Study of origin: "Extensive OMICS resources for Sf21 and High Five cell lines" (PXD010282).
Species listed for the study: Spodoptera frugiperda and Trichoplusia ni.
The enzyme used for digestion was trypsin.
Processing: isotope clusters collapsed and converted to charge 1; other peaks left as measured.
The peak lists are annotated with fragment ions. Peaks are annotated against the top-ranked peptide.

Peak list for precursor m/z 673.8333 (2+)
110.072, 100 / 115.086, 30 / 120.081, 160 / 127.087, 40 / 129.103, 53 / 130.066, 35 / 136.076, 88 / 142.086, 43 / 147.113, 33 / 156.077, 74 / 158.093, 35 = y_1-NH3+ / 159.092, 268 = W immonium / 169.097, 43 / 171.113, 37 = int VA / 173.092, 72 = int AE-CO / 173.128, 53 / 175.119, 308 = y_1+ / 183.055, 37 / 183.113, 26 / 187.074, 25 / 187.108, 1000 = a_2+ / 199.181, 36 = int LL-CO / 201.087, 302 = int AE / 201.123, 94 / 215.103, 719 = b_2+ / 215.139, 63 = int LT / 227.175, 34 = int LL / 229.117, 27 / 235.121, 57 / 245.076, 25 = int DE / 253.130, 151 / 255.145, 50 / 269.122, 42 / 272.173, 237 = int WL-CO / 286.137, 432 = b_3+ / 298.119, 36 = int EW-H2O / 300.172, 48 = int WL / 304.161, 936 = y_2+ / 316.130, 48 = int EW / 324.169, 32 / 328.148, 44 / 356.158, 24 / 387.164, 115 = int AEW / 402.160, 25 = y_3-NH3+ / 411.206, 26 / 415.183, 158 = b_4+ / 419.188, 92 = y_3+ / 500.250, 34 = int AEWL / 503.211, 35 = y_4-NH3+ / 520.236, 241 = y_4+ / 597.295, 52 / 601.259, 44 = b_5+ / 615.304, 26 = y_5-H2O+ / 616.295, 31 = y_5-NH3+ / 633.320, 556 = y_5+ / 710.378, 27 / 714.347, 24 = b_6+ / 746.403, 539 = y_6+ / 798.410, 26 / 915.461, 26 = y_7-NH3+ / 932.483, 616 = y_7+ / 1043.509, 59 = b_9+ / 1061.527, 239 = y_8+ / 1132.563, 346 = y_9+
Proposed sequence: DVAEWLLTDER
Match probability: 99%
Alternatives: none
PTMs: none
Formula: C59H91N15O21
Explained intensity: 84%
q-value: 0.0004
Protein: Brefeldin A-inhibited guanine nucleotide-exchange protein 1 isoform X1 (LOC118272918, A0A2H1V359)
Organism: Spodoptera frugiperda